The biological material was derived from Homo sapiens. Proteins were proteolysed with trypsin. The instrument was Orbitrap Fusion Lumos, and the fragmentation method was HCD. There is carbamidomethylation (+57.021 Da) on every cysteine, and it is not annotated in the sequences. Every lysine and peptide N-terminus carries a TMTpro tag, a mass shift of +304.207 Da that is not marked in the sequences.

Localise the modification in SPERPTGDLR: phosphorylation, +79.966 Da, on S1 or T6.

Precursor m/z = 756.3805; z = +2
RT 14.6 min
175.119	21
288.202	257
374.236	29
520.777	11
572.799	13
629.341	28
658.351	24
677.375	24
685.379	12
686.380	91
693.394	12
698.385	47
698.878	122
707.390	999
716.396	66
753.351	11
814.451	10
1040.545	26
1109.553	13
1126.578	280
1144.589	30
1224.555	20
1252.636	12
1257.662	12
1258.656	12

The modification sits at S1, so the peptide is S[Phospho]PERPTGDLR. Evidence: y9++ at 520.777, y6 at 658.351 and y9 at 1040.545. Fits S1. Does not fit T6.

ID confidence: 99%
Annotation:
* 175.119 = y1
* 288.202 = y2
* 520.777 = y9++
* 658.351 = y6
* 707.390 = precursor-H3PO4++
* 814.451 = y7
* 1040.545 = y9
* 1126.578 = b8-H3PO4
* 1224.555 = b8